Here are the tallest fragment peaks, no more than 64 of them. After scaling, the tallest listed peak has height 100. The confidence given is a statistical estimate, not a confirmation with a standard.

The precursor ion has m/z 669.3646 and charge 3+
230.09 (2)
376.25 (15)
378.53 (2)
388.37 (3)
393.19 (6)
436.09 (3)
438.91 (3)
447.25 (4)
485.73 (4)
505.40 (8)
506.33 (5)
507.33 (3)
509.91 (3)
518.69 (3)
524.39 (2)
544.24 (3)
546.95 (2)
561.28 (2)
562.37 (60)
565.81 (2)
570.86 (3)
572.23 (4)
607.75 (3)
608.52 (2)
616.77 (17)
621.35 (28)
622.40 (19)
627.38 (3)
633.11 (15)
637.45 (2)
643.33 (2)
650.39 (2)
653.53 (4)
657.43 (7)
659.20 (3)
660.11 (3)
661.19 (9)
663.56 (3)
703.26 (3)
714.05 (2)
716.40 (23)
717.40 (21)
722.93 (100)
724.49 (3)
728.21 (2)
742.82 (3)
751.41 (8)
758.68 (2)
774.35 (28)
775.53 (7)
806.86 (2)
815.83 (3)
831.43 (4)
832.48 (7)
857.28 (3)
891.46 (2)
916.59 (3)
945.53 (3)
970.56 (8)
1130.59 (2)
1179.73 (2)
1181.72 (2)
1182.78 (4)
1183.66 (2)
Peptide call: [TMT6plex]-MQLTAPVC[Carbamidomethyl]TNVGEK[TMT6plex]
Chance of being right: 99%
Chemical formula: C80[13C]8H150N20[15N]2O26S2; Explained intensity: 51%; Cleavages seen: 7 of 13; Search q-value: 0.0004; Protein's organism: Paratrimastix pyriformis
Ions assigned: b11^2 = 722.93, y3 = 562.37, b5 = 774.35, y9^2 or b9^2 = 616.77, y1 = 376.25, y4 = 661.19, y2 = 505.40, b7 = 970.56, b7^2 = 485.73, y6^2 = 438.91, y3-H2O = 544.24, y7^2 = 518.69, b8 = 1130.59, b8^2 = 565.81

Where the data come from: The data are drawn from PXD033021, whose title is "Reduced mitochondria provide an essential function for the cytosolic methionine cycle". The analysed material came from Paratrimastix pyriformis. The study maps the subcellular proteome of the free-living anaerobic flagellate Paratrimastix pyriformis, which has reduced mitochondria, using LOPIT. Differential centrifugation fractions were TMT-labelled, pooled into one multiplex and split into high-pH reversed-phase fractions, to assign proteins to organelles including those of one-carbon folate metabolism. Experimental condition: material: cells; tmt channels: differential centrifugation subcellular fractions (LOPIT). The sample was digested using trypsin. Which instrument and fragmentation? Orbitrap Fusion and CID. Fragments were measured at unit resolution, so match them within 0.5 m/z.